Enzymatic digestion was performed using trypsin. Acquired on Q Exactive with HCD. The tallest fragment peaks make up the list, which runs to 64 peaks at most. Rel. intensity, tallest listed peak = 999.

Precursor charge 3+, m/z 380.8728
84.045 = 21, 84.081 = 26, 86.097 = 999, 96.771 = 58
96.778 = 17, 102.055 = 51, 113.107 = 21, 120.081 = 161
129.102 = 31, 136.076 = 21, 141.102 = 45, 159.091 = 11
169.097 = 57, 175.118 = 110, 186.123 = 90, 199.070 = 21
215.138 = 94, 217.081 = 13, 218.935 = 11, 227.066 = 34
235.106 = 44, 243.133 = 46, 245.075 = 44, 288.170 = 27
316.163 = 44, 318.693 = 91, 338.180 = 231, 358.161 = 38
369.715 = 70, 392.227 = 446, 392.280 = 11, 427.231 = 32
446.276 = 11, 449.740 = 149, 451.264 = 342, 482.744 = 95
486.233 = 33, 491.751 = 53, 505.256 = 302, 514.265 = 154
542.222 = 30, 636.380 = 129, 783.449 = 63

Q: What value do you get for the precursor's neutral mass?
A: 1139.597 Da; that is (m/z − 1.00728) times 3.

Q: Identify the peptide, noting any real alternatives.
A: IEDFK[Carbamidomethyl]IYR [90%]

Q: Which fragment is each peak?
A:
- imm L/I, 86.097
- y5²⁺, 392.227
- y3, 451.264
- y7-H2O²⁺, 505.256
- y2, 338.180
- imm F, 120.081
- y7²⁺, 514.265
- y6²⁺, 449.740
- y4, 636.380
- y1, 175.118
- a2, 215.138
- y4²⁺, 318.693
- y5, 783.449
- imm E, 102.055
- b2, 243.133
- int. ED, 245.075
- b3, 358.161
- int. ED-H2O, 227.066
- imm Y, 136.076
- imm E-H2O, 84.045
- int. ED-CO, 217.081
- int. FK[Carbamidomethyl]I, 446.276

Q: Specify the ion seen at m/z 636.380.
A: The ion at m/z 636.380 is y4, corresponding to the last 4 residues (KIYR), charge 1+.

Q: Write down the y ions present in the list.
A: y1, y2, y3, y4, y5, y6 and y7.